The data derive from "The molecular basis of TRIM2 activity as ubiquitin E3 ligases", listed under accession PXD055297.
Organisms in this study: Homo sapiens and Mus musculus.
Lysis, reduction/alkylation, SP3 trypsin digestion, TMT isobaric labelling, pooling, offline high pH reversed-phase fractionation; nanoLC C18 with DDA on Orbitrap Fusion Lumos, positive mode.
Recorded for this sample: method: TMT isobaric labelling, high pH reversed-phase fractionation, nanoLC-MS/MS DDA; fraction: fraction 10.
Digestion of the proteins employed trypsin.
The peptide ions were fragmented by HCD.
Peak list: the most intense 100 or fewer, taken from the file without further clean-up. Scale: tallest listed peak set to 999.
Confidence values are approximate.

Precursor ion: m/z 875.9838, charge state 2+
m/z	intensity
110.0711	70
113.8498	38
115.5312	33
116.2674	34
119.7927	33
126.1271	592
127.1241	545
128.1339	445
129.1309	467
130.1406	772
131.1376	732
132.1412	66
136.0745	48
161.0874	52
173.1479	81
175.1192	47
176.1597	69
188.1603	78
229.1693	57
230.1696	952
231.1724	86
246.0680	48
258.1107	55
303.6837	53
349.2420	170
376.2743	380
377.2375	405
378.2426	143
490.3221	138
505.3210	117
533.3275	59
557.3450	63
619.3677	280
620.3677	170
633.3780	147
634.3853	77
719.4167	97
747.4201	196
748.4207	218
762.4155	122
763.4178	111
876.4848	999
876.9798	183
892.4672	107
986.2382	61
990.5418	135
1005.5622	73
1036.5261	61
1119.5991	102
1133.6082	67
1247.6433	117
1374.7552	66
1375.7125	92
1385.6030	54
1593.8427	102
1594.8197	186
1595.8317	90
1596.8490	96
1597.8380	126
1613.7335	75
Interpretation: (tmt)-FLEQLEEQEK(tmt)
How sure: 99%
Mods: a TMT 6/10/11-plex tag on the N-terminus and a TMT 6/10/11-plex tag on K10
Formula: C73[13C]8H129N15[15N]2O25
Explained intensity: 65%
Cleavages seen: 8 of 9
Precursor neutral mass: 1749.953 Da
Peaks accounted for:
376.2743	y1
505.3210	y2
633.3780	y3
762.4155	y4
1374.7552	y9
377.2375	b1
490.3221	b2
619.3677	b3
747.4201	b4
1375.7125	b9
349.2420	a1
230.1696	tag ion
126.1271	reporter ion
127.1241	reporter ion
128.1339	reporter ion
129.1309	reporter ion
130.1406	reporter ion
131.1376	reporter ion
132.1412	reporter ion+i
231.1724	tag ion+i
378.2426	b1+i
620.3677	b3+i
634.3853	y3+i
763.4178	y4+i